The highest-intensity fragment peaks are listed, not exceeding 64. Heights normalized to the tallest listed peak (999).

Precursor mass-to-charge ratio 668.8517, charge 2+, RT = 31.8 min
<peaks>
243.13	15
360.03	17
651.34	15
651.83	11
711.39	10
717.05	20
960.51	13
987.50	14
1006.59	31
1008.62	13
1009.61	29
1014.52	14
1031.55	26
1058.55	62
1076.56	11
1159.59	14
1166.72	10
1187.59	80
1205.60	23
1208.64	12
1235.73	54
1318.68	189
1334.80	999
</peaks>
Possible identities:
1) QPARFKNYAEL (fairly confident)
Modified residues: none; Elemental formula: C61H93N17O17; Matched intensity: 14%; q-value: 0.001; Order not shown by the fragments: P2-A9
Marked peaks: 243.13 y2-18; 711.39 b6-17; 987.50 b8-18; 1058.55 b9-18; 1076.56 b9; 1187.59 b10-18; 1205.60 b10; 1208.64 y10

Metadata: Source species: Homo sapiens. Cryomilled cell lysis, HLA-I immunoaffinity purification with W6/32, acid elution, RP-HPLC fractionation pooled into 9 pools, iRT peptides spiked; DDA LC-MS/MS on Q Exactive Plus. Sample details: strain: C1R.B*07:02; material: B-lymphoblastoid cells; genotype: transfected with HLA-B*07:02; treatment: uninfected; extract: HLA class I peptides immunopurified with W6/32 antibody; fraction: pool 6. Note that the peptides were measured with no protease digestion.